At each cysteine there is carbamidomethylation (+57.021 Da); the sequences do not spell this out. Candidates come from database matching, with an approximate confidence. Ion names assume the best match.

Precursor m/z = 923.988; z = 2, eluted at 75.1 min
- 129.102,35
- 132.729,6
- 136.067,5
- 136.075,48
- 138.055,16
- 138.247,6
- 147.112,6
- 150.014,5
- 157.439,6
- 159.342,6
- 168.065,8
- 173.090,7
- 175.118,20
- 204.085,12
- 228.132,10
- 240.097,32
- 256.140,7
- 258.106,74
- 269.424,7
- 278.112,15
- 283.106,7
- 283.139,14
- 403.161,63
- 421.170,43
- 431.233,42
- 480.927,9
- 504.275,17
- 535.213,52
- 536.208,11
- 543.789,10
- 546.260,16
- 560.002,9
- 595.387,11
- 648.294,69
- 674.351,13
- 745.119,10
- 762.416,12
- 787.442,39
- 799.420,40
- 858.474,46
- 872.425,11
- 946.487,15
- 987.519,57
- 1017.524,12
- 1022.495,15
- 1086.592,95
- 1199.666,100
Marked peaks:
y1	175.118
y3	431.233
y4	546.260
y5	674.351
y6	787.442
y7	858.474
y8	987.519
y9	1086.592
y9^2	543.789
y10	1199.666
b6	648.294
int AT	173.090
int YN	278.112
immonium Y	136.075
Proposed sequence: [Acetyl]-GATYNVIVEALKDQQR
Assignment confidence: 99%
Competing matches: n/a
PTMs: acetylation on the N-terminus
Elemental formula: C80H131N23O27
Calculated mass: 1845.9585 Da
Matched intensity: 49%
Backbone bonds with an ion: 9 of 15
From protein: Fibronectin (FN1, P02751)
Species: Homo sapiens
Order not fixed by the main ion series: G1-V6

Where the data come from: The sample was prepared from Homo sapiens. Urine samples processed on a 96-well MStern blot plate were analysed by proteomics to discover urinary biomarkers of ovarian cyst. The sample: material: urine; method: MStern blot, Q Exactive, 75 min gradient, DDA. Digestion was done with trypsin. Tandem mass spectra were obtained by HCD.